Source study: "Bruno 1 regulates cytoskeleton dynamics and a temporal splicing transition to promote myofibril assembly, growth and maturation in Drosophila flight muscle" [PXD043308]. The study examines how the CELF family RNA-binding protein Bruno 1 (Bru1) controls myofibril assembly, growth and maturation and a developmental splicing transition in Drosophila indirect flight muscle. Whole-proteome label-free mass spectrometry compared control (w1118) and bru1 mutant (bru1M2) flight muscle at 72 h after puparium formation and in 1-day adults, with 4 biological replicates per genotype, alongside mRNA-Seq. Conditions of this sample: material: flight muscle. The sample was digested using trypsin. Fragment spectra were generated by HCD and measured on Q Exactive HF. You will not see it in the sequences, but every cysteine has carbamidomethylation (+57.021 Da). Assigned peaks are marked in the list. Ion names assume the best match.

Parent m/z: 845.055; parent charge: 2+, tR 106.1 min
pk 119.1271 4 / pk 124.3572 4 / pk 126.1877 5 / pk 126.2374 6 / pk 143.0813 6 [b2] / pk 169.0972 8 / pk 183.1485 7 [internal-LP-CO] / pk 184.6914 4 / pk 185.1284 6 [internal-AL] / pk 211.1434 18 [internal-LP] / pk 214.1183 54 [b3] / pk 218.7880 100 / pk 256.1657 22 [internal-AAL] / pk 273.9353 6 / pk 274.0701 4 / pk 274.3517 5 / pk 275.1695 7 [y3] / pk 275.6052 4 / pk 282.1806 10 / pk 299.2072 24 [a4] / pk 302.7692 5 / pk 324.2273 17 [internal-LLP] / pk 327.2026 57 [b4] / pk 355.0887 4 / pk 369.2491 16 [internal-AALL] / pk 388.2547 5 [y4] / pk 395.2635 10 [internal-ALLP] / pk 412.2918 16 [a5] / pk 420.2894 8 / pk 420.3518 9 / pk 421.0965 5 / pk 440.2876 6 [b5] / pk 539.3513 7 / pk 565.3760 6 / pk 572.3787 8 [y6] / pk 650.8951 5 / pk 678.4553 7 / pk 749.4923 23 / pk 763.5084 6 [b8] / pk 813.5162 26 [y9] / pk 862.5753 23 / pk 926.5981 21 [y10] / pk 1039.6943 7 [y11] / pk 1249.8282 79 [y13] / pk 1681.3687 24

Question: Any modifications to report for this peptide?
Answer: The answer is no.

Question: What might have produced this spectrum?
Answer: AAALLPLLLGAIALIAGK (high, 99%)

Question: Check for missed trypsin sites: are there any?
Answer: Count: 0.

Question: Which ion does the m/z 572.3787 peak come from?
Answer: Assignment for m/z 572.3787: y6, i.e. the last 6 residues (ALIAGK), charge 1+.

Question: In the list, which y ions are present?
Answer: y3, y4, y6, y9, y10, y11 and y13.

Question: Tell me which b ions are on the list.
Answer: b2, b3, b4, b5 and b8.